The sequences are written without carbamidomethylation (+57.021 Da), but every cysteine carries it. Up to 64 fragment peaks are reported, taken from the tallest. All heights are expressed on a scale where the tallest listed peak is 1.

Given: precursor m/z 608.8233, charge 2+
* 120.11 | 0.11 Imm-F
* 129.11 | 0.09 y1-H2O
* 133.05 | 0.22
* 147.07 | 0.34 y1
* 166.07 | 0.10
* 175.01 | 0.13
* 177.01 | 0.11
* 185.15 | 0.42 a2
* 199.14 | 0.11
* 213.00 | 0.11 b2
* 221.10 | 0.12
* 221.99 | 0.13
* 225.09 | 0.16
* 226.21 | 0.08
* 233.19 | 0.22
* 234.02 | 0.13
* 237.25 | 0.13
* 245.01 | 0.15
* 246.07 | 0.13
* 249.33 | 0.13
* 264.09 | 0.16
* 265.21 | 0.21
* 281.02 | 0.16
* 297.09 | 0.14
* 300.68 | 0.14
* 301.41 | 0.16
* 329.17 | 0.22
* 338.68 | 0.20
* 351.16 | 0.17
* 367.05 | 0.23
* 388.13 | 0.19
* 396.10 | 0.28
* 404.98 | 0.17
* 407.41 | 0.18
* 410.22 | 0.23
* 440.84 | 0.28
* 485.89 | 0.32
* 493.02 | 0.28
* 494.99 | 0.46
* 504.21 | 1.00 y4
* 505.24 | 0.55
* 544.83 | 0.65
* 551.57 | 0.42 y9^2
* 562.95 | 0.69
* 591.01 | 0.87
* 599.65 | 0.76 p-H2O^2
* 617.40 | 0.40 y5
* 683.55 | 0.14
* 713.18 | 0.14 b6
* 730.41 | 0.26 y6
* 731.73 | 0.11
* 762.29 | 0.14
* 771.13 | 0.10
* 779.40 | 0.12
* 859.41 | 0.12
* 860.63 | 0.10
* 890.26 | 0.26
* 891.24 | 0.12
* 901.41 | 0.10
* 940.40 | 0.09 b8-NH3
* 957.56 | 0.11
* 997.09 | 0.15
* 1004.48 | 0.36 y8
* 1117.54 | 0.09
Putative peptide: DPNCLLPFIK (prob. 0.99)
Mods: only the fixed ones; Elemental formula: C56H89N13O15S; Calculated mass: 1215.6322 Da; Matched intensity: 30%; Cleavages seen: 6 of 9; Taxon: Homo sapiens; Precursor neutral mass: 1215.632 Da

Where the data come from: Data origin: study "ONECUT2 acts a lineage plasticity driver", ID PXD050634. The sample under study is from Homo sapiens. The proteins underwent trypsin digestion. Measured on Orbitrap Fusion Lumos. Expect fragment mass errors of up to 0.5 m/z.